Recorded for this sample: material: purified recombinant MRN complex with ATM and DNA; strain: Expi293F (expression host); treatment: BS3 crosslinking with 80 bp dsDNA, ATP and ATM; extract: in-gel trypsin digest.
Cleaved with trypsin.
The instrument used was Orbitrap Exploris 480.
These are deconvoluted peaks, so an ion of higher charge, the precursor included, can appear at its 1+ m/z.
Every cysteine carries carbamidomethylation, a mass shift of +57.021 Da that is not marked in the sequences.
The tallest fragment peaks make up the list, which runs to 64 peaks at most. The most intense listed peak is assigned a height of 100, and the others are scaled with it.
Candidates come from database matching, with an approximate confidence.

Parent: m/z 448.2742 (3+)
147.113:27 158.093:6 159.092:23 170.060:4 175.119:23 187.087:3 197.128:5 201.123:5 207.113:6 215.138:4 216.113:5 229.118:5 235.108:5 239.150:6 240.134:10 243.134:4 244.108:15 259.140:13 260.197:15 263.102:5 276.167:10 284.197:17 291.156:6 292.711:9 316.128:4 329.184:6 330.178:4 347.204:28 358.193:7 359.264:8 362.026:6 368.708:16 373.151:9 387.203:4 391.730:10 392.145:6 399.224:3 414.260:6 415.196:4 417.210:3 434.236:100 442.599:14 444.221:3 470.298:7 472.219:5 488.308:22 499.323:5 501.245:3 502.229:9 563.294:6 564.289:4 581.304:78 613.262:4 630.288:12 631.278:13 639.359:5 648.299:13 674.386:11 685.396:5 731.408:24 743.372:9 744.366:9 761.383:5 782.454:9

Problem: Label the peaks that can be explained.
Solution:
m/z 147.113: y1+
m/z 159.092: imm W
m/z 260.197: y2+
m/z 329.184: y5-NH3++
m/z 359.264: y3+
m/z 373.151: GWE internal
m/z 415.196: WEV internal
m/z 442.599: prec-NH3+++
m/z 470.298: y4-H2O+
m/z 472.219: GWEV internal
m/z 488.308: y4+
m/z 499.323: b4+
m/z 674.386: y5+
m/z 731.408: y6+

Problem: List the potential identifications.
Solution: KKIELGWEVIK
Match confidence: 99%

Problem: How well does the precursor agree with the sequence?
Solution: The calculated value is m/z 448.2746, and the resulting error is -0.9 ppm.

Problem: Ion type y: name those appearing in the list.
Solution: y1, y2, y3, y4, y5 and y6.

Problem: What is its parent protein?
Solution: Serine-protein kinase ATM (ATM, Q13315), residues 387 to 397.

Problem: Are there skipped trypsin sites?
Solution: The count is 2, after K1 and K2.